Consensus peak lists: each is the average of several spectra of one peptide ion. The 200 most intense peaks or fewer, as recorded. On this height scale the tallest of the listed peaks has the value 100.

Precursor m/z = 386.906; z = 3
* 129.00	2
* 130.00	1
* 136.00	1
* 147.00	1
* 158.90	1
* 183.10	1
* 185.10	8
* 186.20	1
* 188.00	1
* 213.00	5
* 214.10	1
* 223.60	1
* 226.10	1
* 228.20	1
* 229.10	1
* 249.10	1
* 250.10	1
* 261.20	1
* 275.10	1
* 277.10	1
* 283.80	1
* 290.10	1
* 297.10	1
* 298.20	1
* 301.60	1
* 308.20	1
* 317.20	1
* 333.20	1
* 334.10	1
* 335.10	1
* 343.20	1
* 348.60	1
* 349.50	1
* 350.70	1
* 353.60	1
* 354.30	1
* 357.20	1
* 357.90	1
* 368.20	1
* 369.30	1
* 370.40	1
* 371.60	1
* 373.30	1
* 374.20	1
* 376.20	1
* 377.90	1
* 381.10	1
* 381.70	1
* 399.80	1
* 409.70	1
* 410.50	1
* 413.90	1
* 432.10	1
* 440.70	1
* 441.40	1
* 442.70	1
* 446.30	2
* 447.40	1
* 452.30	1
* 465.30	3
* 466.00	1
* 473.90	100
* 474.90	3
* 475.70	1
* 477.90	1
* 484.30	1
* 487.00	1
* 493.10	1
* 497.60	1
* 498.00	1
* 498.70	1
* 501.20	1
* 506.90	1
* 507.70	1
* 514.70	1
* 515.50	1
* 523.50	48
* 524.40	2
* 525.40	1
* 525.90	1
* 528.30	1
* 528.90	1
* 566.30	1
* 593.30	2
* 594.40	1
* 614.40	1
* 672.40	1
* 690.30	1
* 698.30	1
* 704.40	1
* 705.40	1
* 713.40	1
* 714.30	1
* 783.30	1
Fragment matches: 473.90 y7²⁺, 523.50 y8²⁺, 213.00 b2, 185.10 a2
Peptide candidates:
1. LVKPQFLWK, probability 99%
PTMs: none
Monoisotopic mass: 1157.6961 Da
Explained intensity: 78%
Bonds covered: 2 of 8

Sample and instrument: Organism(s): Escherichia coli. Fragmentation | CID. Fragment tolerance: 0.5 m/z.